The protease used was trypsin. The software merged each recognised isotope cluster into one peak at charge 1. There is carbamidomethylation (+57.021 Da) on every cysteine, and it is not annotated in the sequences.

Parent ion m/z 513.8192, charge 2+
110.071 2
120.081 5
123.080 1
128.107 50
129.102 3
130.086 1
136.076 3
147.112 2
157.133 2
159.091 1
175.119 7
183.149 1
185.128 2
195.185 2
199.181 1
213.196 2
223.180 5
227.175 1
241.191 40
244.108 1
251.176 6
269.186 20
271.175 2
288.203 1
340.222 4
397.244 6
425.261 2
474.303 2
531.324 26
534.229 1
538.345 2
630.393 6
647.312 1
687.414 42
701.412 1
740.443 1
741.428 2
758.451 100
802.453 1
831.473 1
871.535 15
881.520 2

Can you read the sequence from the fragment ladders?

Precursor m/z 513.8192, charge 2+, neutral mass 1025.624 Da.

With water plus a proton (19.018) as the starting point, the y ladder from the C-terminus reads:
y1 175.119: +156.101 = R
y2 288.203: +113.084 = L/I
y4 474.303: +186.100 = a gap consistent with S + V
y5 531.324: +57.021 = G
y6 630.393: +99.069 = V
y7 687.414: +57.021 = G
y8 758.451: +71.037 = A
y9 871.535: +113.084 = L/I
MH+ exceeds the last y ion by 155.10, corresponding to L/I with the terminal +42.01

b ladder as read from the N-terminus, with a proton (1.007) as the base:
b ion 269.186: +268.179 = residues not identified by this step
b ion 340.222: +71.036 = A
b ion 397.244: +57.022 = G

These singly charged ions give only part of the sequence: (ac)-LLAGVG[gap 186.100]LR. I and L are not distinguished.

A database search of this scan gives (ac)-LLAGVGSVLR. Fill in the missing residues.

SV accounts for the 186.100 gap (calc. 186.100).
Calculated mass 1025.623 Da; observed 1025.624 Da.

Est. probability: 85%
Annotation:
mz,ion
128.107,a1
157.133,int LA-CO
175.119,y1
185.128,int LA
241.191,a2
251.176,b2-H2O
269.186,b2
271.175,y2-NH3
288.203,y2
340.222,b3
397.244,b4
474.303,y4
531.324,y5
630.393,y6
687.414,y7
740.443,y8-H2O
741.428,y8-NH3
758.451,y8
871.535,y9